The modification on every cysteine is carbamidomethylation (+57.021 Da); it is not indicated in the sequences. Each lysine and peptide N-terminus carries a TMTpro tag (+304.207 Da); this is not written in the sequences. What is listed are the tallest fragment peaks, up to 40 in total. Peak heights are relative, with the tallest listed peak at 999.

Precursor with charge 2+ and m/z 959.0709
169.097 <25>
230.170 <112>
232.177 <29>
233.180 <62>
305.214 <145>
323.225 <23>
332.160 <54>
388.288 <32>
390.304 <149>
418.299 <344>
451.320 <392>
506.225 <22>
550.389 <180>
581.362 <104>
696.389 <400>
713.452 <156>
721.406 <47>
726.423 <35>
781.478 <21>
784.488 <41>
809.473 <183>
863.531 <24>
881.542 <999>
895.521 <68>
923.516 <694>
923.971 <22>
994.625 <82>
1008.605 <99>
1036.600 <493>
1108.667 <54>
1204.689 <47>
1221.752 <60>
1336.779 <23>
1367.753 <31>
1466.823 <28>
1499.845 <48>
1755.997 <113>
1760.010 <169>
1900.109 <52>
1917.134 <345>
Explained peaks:
m/z 451.320: y1
m/z 550.389: y2
m/z 713.452: y3
m/z 784.488: y4
m/z 881.542: y5
m/z 994.625: y6
m/z 1108.667: y7
m/z 1221.752: y8
m/z 1336.779: y9
m/z 1499.845: y10
m/z 418.299: b1
m/z 581.362: b2
m/z 696.389: b3
m/z 809.473: b4
m/z 923.516: b5
m/z 1036.600: b6
m/z 1204.689: b8
m/z 1367.753: b9
m/z 1466.823: b10
m/z 390.304: a1
m/z 781.478: a4
m/z 895.521: a5
m/z 1008.605: a6
m/z 1917.134: parent
m/z 169.097: int. PA
m/z 332.160: int. PAY
m/z 506.225: int. YDLN
m/z 305.214: tag ion
Call: IYDLNIPAYVK, near certain
PTMs: only the fixed ones
Molecular formula: C79[13C]14H147N15[15N]4O23
Share of listed intensity explained: 88%
Cleavages seen: 10 of 10
Source protein: Cytoplasmic protein (NCK2, A0A9F2WKB6)
Protein's organism: Python bivittatus
Observed mass: 1916.127 Da
Order taken from the database: none

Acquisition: Source organism: Python bivittatus. Ventricle lysed in SDS buffer, reduced/alkylated, SP3 digestion with Lys-C/trypsin, TMTpro 16-plex labelling, high-pH reversed-phase fractionation into 12 fractions, nano C18 LC on Q Exactive HF-X, HCD MS2 data-dependent top-15. Sample conditions: material: heart ventricle tissue; mixed: pooled feeding timepoints (TMT multiplex). Proteins were proteolysed with trypsin. Run on Q Exactive HF-X. Note that fragments of known charge are reported as if singly charged.